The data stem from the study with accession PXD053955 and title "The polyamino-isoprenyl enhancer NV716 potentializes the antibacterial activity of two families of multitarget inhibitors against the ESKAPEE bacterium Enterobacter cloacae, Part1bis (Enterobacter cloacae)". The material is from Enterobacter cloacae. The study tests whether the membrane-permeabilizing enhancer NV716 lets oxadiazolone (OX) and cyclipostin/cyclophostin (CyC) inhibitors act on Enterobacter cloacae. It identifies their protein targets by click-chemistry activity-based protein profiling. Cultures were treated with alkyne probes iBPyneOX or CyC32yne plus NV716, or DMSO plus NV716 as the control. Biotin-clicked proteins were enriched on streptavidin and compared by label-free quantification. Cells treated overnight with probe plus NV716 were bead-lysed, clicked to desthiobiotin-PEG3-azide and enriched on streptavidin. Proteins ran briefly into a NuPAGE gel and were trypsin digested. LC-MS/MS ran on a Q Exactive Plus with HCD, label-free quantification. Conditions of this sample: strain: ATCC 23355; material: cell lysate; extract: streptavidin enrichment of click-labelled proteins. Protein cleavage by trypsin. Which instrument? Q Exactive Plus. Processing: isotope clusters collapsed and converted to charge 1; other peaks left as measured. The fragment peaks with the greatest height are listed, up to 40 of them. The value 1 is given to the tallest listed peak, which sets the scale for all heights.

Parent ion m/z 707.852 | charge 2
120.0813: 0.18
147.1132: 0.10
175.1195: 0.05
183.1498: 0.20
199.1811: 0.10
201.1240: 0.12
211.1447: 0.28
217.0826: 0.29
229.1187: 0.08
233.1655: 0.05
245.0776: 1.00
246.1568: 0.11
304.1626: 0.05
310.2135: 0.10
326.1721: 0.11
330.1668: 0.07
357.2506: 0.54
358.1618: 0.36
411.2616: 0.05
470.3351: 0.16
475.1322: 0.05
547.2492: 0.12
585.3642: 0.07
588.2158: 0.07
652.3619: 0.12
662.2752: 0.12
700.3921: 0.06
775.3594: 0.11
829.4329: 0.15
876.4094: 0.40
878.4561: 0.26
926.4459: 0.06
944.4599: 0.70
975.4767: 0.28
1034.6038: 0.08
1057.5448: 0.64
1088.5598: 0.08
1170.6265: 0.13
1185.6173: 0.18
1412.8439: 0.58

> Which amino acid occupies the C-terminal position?
Lysine, written K.

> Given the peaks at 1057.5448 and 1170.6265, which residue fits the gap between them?
Gap: 113.0817 | Match: leucine or isoleucine (L/I) | Residue mass: 113.0841

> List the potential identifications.
#1 DEIIDEDDLPIK (0.99)

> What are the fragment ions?
  147.1132 y1
  183.1498 internal LP-CO
  201.1240 internal ID-CO
  211.1447 internal LP
  217.0826 a2
  229.1187 internal ID
  245.0776 b2
  326.1721 internal DLP
  330.1668 a3
  357.2506 y3
  358.1618 b3
  470.3351 y4
  475.1322 internal DEDD
  585.3642 y5
  700.3921 y6
  829.4329 y7
  926.4459 y8-H2O
  944.4599 y8
  1057.5448 y9
  1170.6265 y10

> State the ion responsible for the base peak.
It is b2 at m/z 245.0776: the first 2 residues (DE), charge 1+.

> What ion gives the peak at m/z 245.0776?
Peak at m/z 245.0776, assigned b2: the first 2 residues (DE), charge 1+.